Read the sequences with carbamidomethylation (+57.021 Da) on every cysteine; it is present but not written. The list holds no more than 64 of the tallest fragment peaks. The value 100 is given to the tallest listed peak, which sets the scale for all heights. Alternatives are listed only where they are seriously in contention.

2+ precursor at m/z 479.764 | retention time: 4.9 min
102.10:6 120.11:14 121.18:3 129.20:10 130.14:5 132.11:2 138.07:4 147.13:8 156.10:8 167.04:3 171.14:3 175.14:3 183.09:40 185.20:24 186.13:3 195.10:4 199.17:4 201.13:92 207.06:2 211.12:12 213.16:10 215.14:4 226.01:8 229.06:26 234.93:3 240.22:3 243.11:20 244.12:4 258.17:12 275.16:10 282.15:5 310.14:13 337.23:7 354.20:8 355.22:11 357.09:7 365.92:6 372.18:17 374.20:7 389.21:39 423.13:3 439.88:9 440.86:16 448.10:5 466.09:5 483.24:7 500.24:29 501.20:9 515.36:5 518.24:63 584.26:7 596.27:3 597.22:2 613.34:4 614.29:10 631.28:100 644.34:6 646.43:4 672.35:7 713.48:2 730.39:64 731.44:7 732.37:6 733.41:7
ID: EVVLENQK
Match probability: 99%
Elemental formula: C41H71N11O15; Monoisotopic mass: 957.5131 Da; Intensity explained: 60%; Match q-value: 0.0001; Neutral mass: 957.513 Da
Ion assignments: 631.28 [y5] | 201.13 [a2] | 730.39 [y6] | 518.24 [y4] | 389.21 [y3] | 500.24 [y4-H2O] | 229.06 [b2] | 372.18 [y3-NH3] | 310.14 [b3-H2O] | 211.12 [b2-H2O] | 258.17 [y2-NH3] | 275.16 [y2] | 614.29 [y5-NH3] | 147.13 [y1] | 731.44 [y6 isotope] | 102.10 [a1] | 613.34 [y5-H2O]

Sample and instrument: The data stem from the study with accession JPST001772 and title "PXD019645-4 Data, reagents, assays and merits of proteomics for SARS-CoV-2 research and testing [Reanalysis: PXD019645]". Cleaved with trypsin. Instrument of acquisition: Orbitrap Fusion Lumos. Low-resolution MS/MS; allow 0.5 m/z on fragment masses.